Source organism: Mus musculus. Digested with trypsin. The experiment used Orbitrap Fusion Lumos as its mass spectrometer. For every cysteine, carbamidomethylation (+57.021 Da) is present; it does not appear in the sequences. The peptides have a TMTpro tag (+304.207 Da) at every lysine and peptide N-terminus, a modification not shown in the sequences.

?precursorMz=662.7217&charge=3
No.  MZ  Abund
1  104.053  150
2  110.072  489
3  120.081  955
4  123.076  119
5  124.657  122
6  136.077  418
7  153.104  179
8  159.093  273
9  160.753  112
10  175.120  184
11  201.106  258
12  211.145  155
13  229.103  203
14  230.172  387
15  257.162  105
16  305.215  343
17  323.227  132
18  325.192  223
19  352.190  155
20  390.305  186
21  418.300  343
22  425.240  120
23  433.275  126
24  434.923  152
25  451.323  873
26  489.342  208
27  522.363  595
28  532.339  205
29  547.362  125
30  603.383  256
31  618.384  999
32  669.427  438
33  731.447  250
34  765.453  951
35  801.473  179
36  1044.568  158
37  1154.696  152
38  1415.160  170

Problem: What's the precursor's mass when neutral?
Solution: The value is 1985.143 Da, the product of (m/z − 1.00728) and 3.

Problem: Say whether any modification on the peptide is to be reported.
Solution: Modifications to report: none.

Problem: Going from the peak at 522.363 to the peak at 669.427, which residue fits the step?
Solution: The observed gap, 147.064, agrees with the residue mass of phenylalanine (F), 147.068.

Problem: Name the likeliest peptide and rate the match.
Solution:
* IAEFPLNPMFAK (very strong)

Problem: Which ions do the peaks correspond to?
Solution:
mz,ion
104.053,Imm-M
120.081,Imm-F
201.106,PM-CO internal
211.145,PL internal
229.103,PM internal
305.215,intact tag
325.192,PLN internal
390.305,a1
418.300,b1
451.323,y1
489.342,b2
522.363,y2
618.384,b3
669.427,y3
765.453,b4

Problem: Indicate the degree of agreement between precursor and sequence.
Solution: The calculated value is m/z 662.7175, and the resulting error is +6.4 ppm.

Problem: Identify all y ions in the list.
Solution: y1, y2 and y3.

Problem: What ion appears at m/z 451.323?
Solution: That's y1 at m/z 451.323, in other words the last residue (K), charge 1+.